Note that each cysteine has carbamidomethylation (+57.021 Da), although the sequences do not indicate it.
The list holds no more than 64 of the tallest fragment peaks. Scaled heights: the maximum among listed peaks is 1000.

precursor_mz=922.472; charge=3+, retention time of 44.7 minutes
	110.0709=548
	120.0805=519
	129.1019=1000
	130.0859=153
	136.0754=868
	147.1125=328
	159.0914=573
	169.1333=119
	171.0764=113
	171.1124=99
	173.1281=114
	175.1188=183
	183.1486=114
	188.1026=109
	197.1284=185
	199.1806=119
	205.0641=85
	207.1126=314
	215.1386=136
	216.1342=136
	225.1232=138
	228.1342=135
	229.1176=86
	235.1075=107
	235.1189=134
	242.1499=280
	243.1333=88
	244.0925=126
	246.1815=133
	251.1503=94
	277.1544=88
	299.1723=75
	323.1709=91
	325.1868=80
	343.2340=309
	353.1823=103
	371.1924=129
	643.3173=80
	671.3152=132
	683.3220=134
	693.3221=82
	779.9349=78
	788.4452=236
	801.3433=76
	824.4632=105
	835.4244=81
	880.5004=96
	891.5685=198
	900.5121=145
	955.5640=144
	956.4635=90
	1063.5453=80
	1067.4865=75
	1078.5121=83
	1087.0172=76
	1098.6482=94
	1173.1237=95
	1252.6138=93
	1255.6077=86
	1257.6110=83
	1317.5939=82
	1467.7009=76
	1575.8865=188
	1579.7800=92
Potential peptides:
#1 AYWDDGAQVLAPHDKGIIDQVNLVK (confidence 90%)
Formula: C125H193N33O38
Bonds covered: 7 of 24
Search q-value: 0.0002
Precursor neutral mass: 2764.394 Da
Labelled peaks:
imm H: 110.0709
y1-18: 129.1019
y1-17: 130.0859
imm Y: 136.0754
y1: 147.1125
imm W: 159.0914
a2: 207.1126
b2: 235.1075
int(DGA): 244.0925
y2: 246.1815
int(AQV): 299.1723
y14-17^2: 779.9349
y14^2: 788.4452
y16^2: 880.5004
y10: 1098.6482
y22^2: 1173.1237
y14: 1575.8865

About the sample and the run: Sample origin: Prevotella intermedia ATCC 25611 = DSM 20706. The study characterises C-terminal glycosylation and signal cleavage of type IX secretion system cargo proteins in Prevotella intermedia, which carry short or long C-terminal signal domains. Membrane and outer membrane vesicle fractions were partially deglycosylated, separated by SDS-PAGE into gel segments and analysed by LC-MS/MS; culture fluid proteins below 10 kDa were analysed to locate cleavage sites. Sample details: strain: ATCC 25611; medium: brain-heart infusion and tryptic soy broth with hemin, vitamin K and cysteine; time: 24 h growth. Proteolysis: trypsin. The mass spectrometer was Orbitrap Fusion Lumos.